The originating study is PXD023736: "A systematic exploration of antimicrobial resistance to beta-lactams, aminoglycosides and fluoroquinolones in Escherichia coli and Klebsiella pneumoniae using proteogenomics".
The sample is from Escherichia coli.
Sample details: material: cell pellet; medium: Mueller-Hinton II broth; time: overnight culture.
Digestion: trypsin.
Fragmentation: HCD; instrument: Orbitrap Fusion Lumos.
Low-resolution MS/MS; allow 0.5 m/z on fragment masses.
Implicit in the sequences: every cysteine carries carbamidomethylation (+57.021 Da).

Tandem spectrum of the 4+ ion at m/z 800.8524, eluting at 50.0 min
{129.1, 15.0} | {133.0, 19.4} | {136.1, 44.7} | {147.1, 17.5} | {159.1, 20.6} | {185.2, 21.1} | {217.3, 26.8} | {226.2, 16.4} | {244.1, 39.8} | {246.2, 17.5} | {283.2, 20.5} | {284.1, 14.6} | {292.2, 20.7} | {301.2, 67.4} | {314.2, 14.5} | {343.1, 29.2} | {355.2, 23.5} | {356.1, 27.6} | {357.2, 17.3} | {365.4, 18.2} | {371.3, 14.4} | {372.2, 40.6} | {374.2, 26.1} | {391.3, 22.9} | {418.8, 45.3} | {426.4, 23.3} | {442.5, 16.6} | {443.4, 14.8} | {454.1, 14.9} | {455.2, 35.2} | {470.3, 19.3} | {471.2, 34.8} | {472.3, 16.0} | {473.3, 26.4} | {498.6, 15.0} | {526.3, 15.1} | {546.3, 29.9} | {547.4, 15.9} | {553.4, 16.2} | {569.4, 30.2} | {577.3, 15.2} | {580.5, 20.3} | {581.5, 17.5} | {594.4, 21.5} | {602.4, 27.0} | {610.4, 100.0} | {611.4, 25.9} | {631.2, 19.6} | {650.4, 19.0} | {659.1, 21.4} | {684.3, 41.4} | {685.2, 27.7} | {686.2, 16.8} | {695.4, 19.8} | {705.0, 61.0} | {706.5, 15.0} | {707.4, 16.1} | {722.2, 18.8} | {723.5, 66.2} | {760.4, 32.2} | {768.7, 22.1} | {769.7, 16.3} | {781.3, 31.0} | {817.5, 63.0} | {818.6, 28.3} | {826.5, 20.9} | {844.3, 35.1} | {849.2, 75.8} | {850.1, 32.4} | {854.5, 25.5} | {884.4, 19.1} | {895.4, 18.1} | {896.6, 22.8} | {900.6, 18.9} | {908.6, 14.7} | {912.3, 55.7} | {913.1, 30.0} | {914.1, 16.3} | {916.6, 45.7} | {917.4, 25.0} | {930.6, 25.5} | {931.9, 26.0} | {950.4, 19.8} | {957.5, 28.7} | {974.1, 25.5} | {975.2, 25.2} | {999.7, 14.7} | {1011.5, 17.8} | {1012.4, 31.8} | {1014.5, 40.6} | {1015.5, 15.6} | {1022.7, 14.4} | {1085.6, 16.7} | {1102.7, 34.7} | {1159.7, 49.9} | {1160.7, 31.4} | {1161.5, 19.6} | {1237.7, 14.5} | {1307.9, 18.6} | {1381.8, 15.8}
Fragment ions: 136.1 imm. Y, 159.1 imm. W, 246.2 y(2), 283.2 b(3)-H2O, 301.2 b(3), 391.3 b(7)^2+, 473.3 y(4), 569.4 b(5), 580.5 y(10)^2+, 602.4 y(5), 684.3 b(6), 781.3 b(7), 817.5 y(7), 818.6 y(7) isotope, 849.2 y(14)^2+, 884.4 a(8), 912.3 b(8), 913.1 b(8) isotope, 916.6 y(8), 917.4 y(8) isotope, 930.6 y(15)^2+, 974.1 y(16)^2+, 1011.5 b(9), 1012.4 b(17)-H2O^2+, 1085.6 y(9)-NH3, 1102.7 y(9), 1159.7 y(10), 1160.7 y(10) isotope
Match: NDAMHDPMVNESYCETFGWVSKENLAR [99%]
PTMs: only the fixed ones
Precursor mass error: +0.2 ppm
Matched intensity: 35%
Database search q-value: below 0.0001
Measured neutral mass: 3199.380 Da